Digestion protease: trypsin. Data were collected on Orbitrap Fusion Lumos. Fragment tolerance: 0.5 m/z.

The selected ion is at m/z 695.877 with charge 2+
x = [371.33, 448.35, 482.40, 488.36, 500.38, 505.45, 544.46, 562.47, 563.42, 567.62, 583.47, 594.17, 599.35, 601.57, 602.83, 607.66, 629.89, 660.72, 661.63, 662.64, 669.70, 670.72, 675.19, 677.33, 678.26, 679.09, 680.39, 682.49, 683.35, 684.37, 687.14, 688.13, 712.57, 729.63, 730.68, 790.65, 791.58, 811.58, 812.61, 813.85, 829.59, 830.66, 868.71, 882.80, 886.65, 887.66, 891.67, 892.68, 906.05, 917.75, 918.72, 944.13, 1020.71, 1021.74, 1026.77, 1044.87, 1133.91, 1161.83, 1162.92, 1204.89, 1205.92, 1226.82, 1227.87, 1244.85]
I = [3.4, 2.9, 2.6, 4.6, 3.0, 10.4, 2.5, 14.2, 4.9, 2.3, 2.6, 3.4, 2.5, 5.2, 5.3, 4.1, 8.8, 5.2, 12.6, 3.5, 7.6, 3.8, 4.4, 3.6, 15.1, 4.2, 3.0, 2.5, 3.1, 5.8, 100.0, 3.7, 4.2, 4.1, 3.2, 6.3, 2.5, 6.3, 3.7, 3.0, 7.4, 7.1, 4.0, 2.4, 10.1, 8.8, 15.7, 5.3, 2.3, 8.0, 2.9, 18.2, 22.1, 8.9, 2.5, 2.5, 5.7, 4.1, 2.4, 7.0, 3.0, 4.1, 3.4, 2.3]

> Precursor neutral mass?
Computed: 1389.739 Da. Method: (m/z − 1.00728) × 2.

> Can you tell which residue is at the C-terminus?
Lysine, i.e. K.

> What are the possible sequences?
SVAIETEVGGTTVK (99%)

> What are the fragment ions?
y5 505.45; y6 562.47; y7 661.63; y8 790.65; y9 891.67; y10 1020.71; y12 1204.89; b4 371.33; b5 500.38; b6 601.57; b8 829.59; b9 886.65; b13 1244.85; y6-H2O 544.46; b5-H2O 482.40; b6-H2O 583.47; b7-H2O 712.57; b8-H2O 811.58; b9-H2O 868.71; b11-H2O 1026.77; b13-H2O 1226.82; parent-H2O++ 687.14; y6 M+1 563.42; y7 M+1 662.64; y8 M+1 791.58; b8-H2O M+1 812.61; y9 M+1 892.68; y10 M+1 1021.74; y12 M+1 1205.92; b13-H2O M+1 1227.87

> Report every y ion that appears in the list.
y5, y6, y7, y8, y9, y10 and y12.

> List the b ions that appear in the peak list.
b4, b5, b6, b8, b9 and b13.